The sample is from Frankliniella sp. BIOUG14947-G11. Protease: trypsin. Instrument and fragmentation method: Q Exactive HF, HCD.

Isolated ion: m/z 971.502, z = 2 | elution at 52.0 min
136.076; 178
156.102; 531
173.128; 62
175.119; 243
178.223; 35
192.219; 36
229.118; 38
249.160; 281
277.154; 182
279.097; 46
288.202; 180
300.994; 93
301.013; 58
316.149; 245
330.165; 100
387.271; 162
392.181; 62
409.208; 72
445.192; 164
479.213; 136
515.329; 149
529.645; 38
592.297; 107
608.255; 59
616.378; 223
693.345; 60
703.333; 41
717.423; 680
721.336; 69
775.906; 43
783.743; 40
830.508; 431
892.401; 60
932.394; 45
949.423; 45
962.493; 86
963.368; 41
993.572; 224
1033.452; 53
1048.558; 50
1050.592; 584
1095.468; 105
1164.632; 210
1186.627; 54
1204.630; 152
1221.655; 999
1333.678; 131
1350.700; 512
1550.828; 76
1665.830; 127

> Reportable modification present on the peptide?
Yes, this peptide has lactylation on K4.

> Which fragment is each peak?
136.08 is imm Y; 175.12 is y1; 249.16 is a2; 277.15 is b2; 279.10 is int(YD); 288.20 is y2; 316.15 is int(DK(lac)); 330.17 is int(K(lac)E); 387.27 is y3; 392.18 is b3; 445.19 is int(DK(lac)E); 479.21 is int(YDK(lac)); 515.33 is y4; 592.30 is b4; 608.26 is int(YDK(lac)E); 616.38 is y5; 693.35 is a5; 703.33 is b5-H2O; 717.42 is y6; 721.34 is b5; 775.91 is y13 2+; 830.51 is y7; 892.40 is b7; 932.39 is b8-NH3; 949.42 is b8; 962.49 is precursor-H2O 2+; 993.57 is y8; 1050.59 is y9; 1095.47 is b9-NH3; 1164.63 is y10; 1204.63 is y11-NH3; 1221.66 is y11; 1333.68 is y12-NH3; 1350.70 is y12; 1665.83 is y14

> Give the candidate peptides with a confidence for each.
LYDK(lac)EGNGYITTQVLR, 0.90

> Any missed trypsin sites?
Missed cleavages: none.

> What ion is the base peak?
m/z 1221.655 is due to y11, that is, the last 11 residues (GNGYITTQVLR), charge 1+.

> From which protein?
Troponin C, isoallergen Bla g 6.0101-like (LOC127749669, A0A9C6U7P3, Frankliniella occidentalis), residues 94 to 109 (other genes whose proteins hold it: 1).